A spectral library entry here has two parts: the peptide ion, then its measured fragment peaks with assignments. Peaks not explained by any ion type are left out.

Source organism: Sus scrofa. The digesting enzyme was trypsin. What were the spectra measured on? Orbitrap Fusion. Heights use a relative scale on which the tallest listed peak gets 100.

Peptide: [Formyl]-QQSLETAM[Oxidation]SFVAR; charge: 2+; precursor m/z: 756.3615
[157.063,28] b1
[175.121,47] y1
[246.159,24] y2
[267.112,31] b2-18
[268.096,13] b2-17
[285.123,62] b2
[354.146,100] b3-18
[372.157,32] b3
[467.234,40] b4-18
[579.334,23] y5
[697.330,15] b6-18
[726.372,19] y6
[797.405,47] y7
[834.453,45] y8-64
[898.454,81] y8
[963.509,75] y9-64
[1027.505,70] y9
[1140.587,24] y10
[1227.625,18] y11
Estimated probability: 0.90

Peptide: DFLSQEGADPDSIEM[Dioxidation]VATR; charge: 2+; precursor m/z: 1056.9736
[175.118,4] y1
[216.097,3] internal SQ
[235.107,13] a2
[263.102,14] b2
[276.166,5] y2
[329.180,2] internal LSQ
[345.140,6] internal SQE
[347.203,10] y3
[373.135,3] internal EGAD
[376.186,14] b3
[445.209,4] b4-18
[446.276,2] y4
[463.219,6] b4
[573.265,3] b5-18
[591.280,4] b5
[609.300,6] y5
[702.309,4] b6-18
[703.293,2] b6-17
[720.319,11] b6
[738.344,10] y6
[777.347,3] b7
[816.859,2] y15-18^2
[817.362,3] y15-17^2
[825.861,2] y15^2
[830.374,3] b8-18
[848.373,4] b8
[851.429,5] y7
[869.376,4] y16^2
[938.456,15] y8
[945.384,3] b9-18
[963.405,4] b9
[1053.492,4] y9
[1132.515,2] y10-18
[1150.539,100] y10
[1265.565,29] y11
[1336.599,11] y12
[1393.621,44] y13
[1504.648,5] b14
[1522.666,18] y14
[1633.717,3] y15-17
[1737.751,5] y16
Estimated probability: 0.90

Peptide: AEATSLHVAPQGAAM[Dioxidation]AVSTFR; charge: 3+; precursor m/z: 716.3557
[173.094,42] a2
[175.121,27] y1
[187.110,52] internal VS
[201.089,56] b2
[201.126,13] internal SL
[226.121,25] internal PQ
[235.078,19] internal AM[Dioxidation]
[272.128,15] b3
[283.143,16] internal PQG
[306.116,15] internal AAM[Dioxidation]
[510.275,87] y4
[573.299,14] b6
[581.804,25] b12^2
[609.344,95] y5
[617.317,13] b13^2
[634.318,32] y12^2
[680.382,95] y6
[710.360,26] b7
[734.367,14] b15^2
[809.428,47] b8
[843.416,100] y7
[862.459,13] b9-18
[880.463,95] b9
[914.452,92] y8
[985.499,16] y9
[1042.514,79] y10
[1170.566,15] y11
[1233.630,14] b13
[1267.629,36] y12
[1338.679,21] y13
[1437.722,12] y14
Estimated probability: 0.90